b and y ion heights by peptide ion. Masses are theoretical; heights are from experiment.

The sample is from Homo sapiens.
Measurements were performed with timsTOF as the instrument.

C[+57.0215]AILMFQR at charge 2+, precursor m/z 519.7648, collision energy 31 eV
232.075	388	b2
345.159	884	b3
450.246	840	y3
458.243	598	b4
581.286	999	y4
694.370	827	y5
807.455	916	y6
878.492	458	y7

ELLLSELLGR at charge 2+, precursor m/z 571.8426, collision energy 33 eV
345.224	704	y3
587.351	615	y5
674.383	999	y6
787.467	884	y7
900.551	243	y8

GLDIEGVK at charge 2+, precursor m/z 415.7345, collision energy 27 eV
286.140	682	b3
303.203	689	y3
399.224	165	b4
432.245	365	y4
545.329	420	y5
660.356	999	y6

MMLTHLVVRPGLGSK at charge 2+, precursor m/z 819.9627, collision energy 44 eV
263.088	612	b2
376.172	639	b3
461.272	612	y5
477.220	405	b4
558.325	927	y6
614.279	819	b5
714.426	999	y7
727.363	522	b6
813.494	450	y8
826.431	423	b7
912.562	477	y9
1025.647	648	y10
1162.705	315	y11
1263.753	450	y12
1376.837	306	y13

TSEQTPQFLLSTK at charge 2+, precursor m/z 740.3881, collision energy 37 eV
248.160	798	y2
446.188	561	b4
448.277	999	y4
547.236	500	b5
708.429	237	y6
933.540	526	y8
1162.647	377	y10

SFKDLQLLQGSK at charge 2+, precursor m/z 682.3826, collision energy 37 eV
291.166	999	y3
363.203	152	b3
419.225	380	y4
478.230	286	b4
532.309	368	y5
591.314	444	b5
645.393	940	y6
719.372	286	b6
773.452	315	y7
832.456	824	b7
886.536	152	y8
945.540	315	b8
1001.563	275	y9
1073.599	286	b9
1129.658	181	y10

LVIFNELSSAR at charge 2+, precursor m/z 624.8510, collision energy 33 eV
326.244	343	b3
333.188	593	y3
420.220	407	y4
533.304	700	y5
662.347	392	y6
776.390	999	y7
923.458	543	y8
1036.542	318	y9
1135.611	211	y10

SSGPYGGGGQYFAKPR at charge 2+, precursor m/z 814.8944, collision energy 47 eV
272.172	481	y2
329.146	138	b4
400.267	381	y3
471.304	580	y4
492.209	118	b5
549.230	164	b6
606.252	47	b7
618.372	338	y5
663.273	67	b8
720.295	74	b9
781.436	403	y6
848.353	93	b10
909.494	120	y7
966.516	313	y8
1011.417	122	b11
1023.537	267	y9
1080.558	961	y10
1137.580	999	y11
1158.485	121	b12
1229.522	40	b13
1300.643	186	y12
1357.617	16	b14
1397.696	72	y13
1454.718	20	y14

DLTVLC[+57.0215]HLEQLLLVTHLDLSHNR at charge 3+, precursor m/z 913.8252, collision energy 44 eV
426.221	540	y3
429.234	304	b4
496.257	385	y8 2+
542.318	391	b5
546.781	324	y9 2+
596.315	763	y10 2+
605.300	459	b10 2+
626.337	203	y5
652.857	547	y11 2+
661.842	716	b11 2+
702.349	412	b6
741.364	310	y6
854.448	270	y7
894.492	830	y15 2+
991.507	324	y8
1019.563	580	y17 2+
1092.554	142	y9
1099.579	999	y18 2+
1156.121	722	y19 2+
1157.627	446	b20 2+
1191.623	358	y10
1205.655	446	y20 2+
1209.593	439	b10
1304.707	162	y11

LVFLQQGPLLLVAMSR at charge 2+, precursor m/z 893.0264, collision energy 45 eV
360.228	565	b3
393.191	207	y3
464.229	62	y4
601.371	517	b5
676.381	999	y6
729.429	565	b6
789.465	200	y7
999.602	255	y9
1056.623	372	y10
1184.682	207	y11
1312.741	358	y12
1425.825	289	y13

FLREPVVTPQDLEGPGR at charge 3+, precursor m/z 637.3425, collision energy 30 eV
386.215	862	y4
484.743	930	y9 2+
515.257	473	y5
535.267	343	y10 2+
546.303	366	b4
628.341	579	y6
698.385	717	b12 2+
742.425	503	b6
743.368	999	y7
841.493	267	b7
871.427	374	y8
942.541	381	b8
968.480	610	y9
1069.527	252	y10

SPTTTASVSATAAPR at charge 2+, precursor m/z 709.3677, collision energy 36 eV
286.140	496	b3
488.235	142	b5
586.331	999	y6
646.304	477	b7
673.363	129	y7
772.431	432	y8
859.463	400	y9
930.500	509	y10
1031.548	735	y11
1243.616	548	b14

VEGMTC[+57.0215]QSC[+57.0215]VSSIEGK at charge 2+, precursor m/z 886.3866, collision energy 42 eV
286.140	999	b3
333.177	48	y3
417.180	207	b4
446.261	340	y4
620.325	53	y6
678.259	175	b6
719.393	489	y7
806.317	271	b7
879.424	287	y8
966.456	48	y9
1094.515	202	y10
1152.448	48	b10
1254.545	330	y11
1355.593	64	y12